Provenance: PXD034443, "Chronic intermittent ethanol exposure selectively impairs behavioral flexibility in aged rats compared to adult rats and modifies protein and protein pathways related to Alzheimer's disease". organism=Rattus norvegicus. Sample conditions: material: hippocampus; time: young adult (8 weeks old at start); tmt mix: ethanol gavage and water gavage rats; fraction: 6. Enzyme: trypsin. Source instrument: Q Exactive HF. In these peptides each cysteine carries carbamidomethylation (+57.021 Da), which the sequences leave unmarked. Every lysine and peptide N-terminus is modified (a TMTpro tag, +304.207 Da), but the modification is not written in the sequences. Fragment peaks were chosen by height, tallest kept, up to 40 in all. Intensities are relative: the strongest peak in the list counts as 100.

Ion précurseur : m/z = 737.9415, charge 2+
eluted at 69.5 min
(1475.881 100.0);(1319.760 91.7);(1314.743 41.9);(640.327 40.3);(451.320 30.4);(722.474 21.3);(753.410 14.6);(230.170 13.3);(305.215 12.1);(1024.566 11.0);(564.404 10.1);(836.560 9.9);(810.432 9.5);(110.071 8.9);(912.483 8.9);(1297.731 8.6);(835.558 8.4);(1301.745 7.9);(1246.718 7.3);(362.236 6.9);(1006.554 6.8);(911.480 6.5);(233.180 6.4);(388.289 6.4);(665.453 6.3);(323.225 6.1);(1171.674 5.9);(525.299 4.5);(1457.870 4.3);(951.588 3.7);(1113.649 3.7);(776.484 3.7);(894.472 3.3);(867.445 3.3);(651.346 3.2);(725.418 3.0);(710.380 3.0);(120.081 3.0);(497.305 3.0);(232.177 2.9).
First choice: GYDIGTIK
Probability: 0.99
Cleavages seen: 7 of 7
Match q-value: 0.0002
Source protein: Oxidoreductase NAD-binding domain-containing protein 1 (Oxnad1, A6KFX2)
Protein positions: 226-233
Order taken from the database: none
Assigned peaks:
| m/z | ion |
|---|---|
| 305.215 | cleaved tag |
| 362.236 | b1 |
| 451.320 | y1 |
| 497.305 | a2 |
| 525.299 | b2 |
| 564.404 | y2 |
| 640.327 | b3 |
| 665.453 | y3 |
| 722.474 | y4 |
| 725.418 | a4 |
| 753.410 | b4 |
| 810.432 | b5 |
| 835.558 | y5 |
| 911.480 | b6 |
| 1006.554 | b7-H2O |
| 1024.566 | b7 |
| 1113.649 | y7 |